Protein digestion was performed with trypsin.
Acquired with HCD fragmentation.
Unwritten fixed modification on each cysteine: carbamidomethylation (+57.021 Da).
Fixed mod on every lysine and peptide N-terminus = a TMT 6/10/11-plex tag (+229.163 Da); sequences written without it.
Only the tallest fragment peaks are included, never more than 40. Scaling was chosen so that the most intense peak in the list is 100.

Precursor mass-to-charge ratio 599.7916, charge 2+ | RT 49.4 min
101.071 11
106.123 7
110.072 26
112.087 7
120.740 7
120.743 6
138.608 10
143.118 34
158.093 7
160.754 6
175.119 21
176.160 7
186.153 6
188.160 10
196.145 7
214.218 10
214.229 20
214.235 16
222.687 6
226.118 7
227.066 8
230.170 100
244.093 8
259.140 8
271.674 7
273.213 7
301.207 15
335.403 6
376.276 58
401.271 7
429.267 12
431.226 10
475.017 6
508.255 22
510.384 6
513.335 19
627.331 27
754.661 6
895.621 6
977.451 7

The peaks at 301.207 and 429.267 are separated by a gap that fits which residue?
Here the gap is 128.060, a match for glutamine (Q) with its residue mass of 128.059.

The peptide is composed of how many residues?
8 residues.

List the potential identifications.
AQM(ox)DMTTR, highly likely

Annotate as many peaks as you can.
cleaved tag 230.17, b4-CH4SO 627.33, y4 508.26, y1 175.12, b1 301.21, b2 429.27, Q immonium 101.07, y2-NH3 259.14, a2 401.27, y1-NH3 158.09, a1 273.21, R-NH3 immonium 112.09

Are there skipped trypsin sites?
Count: 0.

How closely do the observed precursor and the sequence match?
m/z (calc) = 599.7915; error = +0.1 ppm.

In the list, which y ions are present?
y1 and y4.

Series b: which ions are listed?
b1 and b2.